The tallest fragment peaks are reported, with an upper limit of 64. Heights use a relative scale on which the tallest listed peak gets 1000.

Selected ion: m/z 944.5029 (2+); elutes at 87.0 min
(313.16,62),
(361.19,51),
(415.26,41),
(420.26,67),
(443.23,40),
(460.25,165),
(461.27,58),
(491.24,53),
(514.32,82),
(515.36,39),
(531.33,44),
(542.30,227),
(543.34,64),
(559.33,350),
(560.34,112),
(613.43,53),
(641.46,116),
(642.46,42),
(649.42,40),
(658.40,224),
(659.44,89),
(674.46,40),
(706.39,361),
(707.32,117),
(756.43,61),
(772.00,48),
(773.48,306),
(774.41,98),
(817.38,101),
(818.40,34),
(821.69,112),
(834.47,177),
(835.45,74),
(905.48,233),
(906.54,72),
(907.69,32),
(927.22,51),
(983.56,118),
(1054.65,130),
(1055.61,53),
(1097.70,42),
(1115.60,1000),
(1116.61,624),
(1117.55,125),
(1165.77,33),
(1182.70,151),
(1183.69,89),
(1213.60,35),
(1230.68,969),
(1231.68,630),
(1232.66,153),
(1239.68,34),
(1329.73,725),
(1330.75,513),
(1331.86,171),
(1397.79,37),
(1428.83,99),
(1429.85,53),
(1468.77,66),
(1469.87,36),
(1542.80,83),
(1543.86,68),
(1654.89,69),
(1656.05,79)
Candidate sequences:
- VFVNVVDPLAQGGTAWSK (prob. 99%)
Modified residues: none | Elemental formula: C87H134N22O25 | Theoretical neutral mass: 1886.9890 Da | Precursor error: +1.2 ppm | Matched intensity: 91% | Cleavages seen: 13 of 17 | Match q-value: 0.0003 | Source protein: Iron complex transport system substrate-binding protein (HNR31_001418, A0A7V9Z5X2) | Location: 301-318 | Species: Thermaerobacillus caldiproteolyticus | Order not shown by the fragments: V1-F2, P8-L9, G13-T14, S17-K18
Labelled peaks:
- 420.26: y3
- 443.23: b4-NH3
- 460.25: b4
- 461.27: b4 M+1
- 491.24: y4
- 531.33: a5
- 542.30: b5-NH3
- 543.34: b5-NH3 M+1
- 559.33: b5
- 560.34: b5 M+1
- 641.46: b6-NH3
- 642.46: b6-NH3 M+1
- 649.42: y6
- 658.40: b6
- 659.44: b6 M+1
- 706.39: y7
- 707.32: y7 M+1
- 756.43: b7-NH3
- 772.00: y15²⁺
- 773.48: b7
- 774.41: b7 M+1
- 817.38: y8-NH3
- 818.40: y8-NH3 M+1
- 821.69: y16²⁺
- 834.47: y8
- 835.45: y8 M+1
- 905.48: y9
- 906.54: y9 M+1
- 983.56: b9
- 1054.65: b10
- 1055.61: b10 M+1
- 1097.70: y11-H2O
- 1115.60: y11
- 1116.61: y11 M+1
- 1165.77: b11-NH3
- 1182.70: b11
- 1183.69: b11 M+1
- 1213.60: y12-NH3
- 1230.68: y12
- 1231.68: y12 M+1
- 1239.68: b12
- 1329.73: y13
- 1330.75: y13 M+1
- 1397.79: b14
- 1428.83: y14
- 1429.85: y14 M+1
- 1468.77: b15
- 1469.87: b15 M+1
- 1542.80: y15
- 1543.86: y15 M+1
- 1654.89: b16
- 1656.05: b16 M+1

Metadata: Sample: Thermaerobacillus caldiproteolyticus. Sample conditions: strain: 1A02591; material: culture supernatant (secretome); medium: casein medium (0.3% casein, 0.2% yeast extract, artificial seawater, pH 7.5); time: 12 h growth at 55°C; extract: TCA/acetone precipitated proteins, trypsin digest; genome: JAEILW000000000. Digest: trypsin. Spectra were acquired by CID fragmentation; the instrument was LTQ Orbitrap Elite. Fragment tolerance: 0.5 m/z.